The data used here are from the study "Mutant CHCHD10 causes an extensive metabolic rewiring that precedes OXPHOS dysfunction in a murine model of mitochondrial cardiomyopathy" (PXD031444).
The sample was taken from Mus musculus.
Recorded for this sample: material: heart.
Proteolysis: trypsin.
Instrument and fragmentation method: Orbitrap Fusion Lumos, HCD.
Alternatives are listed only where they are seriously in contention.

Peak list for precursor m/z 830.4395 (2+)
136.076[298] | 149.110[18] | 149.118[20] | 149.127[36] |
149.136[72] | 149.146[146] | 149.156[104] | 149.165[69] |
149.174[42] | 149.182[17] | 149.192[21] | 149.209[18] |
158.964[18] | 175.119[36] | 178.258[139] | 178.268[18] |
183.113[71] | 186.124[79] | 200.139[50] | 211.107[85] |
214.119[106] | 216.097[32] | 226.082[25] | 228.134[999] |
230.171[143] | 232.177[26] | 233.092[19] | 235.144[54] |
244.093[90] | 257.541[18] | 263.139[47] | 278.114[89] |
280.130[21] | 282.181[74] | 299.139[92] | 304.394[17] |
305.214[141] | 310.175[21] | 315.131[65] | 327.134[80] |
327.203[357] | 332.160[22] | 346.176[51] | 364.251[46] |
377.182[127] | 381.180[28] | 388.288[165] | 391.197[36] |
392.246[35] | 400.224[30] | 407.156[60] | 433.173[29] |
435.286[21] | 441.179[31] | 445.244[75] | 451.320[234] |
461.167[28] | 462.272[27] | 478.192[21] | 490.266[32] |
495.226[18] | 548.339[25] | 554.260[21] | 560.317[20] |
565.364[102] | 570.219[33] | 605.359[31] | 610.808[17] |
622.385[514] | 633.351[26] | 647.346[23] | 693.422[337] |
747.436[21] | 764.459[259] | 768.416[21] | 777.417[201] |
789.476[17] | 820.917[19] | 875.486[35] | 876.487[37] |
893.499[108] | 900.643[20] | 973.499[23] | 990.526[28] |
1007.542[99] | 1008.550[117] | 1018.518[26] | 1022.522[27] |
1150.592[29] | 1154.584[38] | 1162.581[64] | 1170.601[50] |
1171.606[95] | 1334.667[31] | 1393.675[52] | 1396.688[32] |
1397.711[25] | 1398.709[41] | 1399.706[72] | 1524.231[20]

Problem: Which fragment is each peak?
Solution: 451.320 -> y1, 565.364 -> y2, 622.385 -> y3, 693.422 -> y4, 764.459 -> y5, 893.499 -> y6, 1007.542 -> y7, 1170.601 -> y8, 228.134 -> b2, 327.203 -> b3, 490.266 -> b4, 548.339 -> y2-NH3, 605.359 -> y3-NH3, 747.436 -> y5-NH3, 875.486 -> y6-H2O, 990.526 -> y7-NH3, 211.107 -> b2-NH3, 310.175 -> b3-NH3, 200.139 -> a2, 462.272 -> a4, 186.124 -> NV-CO internal, 214.119 -> NV internal, 216.097 -> NE-CO internal, 226.082 -> NE-H2O internal, 235.144 -> VY-CO internal, 244.093 -> NE internal, 263.139 -> VY internal, 278.114 -> YN internal, 299.139 -> YY-CO internal, 315.131 -> NEA internal, 327.134 -> YY internal, 377.182 -> NVY internal, 407.156 -> YNE internal, 441.179 -> YYN internal, 478.192 -> YNEA internal, 570.219 -> YYNE internal, 136.076 -> Imm-Y, 305.214 -> tag ion, 876.487 -> y6-H2O isotope, 1008.550 -> y7 isotope

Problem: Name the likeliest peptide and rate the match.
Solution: INVYYNEAAGNK(+304.21) [secure, 99%]

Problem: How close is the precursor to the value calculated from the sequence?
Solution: The theoretical m/z is 830.4367, which gives an error of +3.4 ppm.

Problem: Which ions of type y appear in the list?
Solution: y1, y2, y3, y4, y5, y6, y7 and y8.

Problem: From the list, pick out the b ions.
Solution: b2, b3 and b4.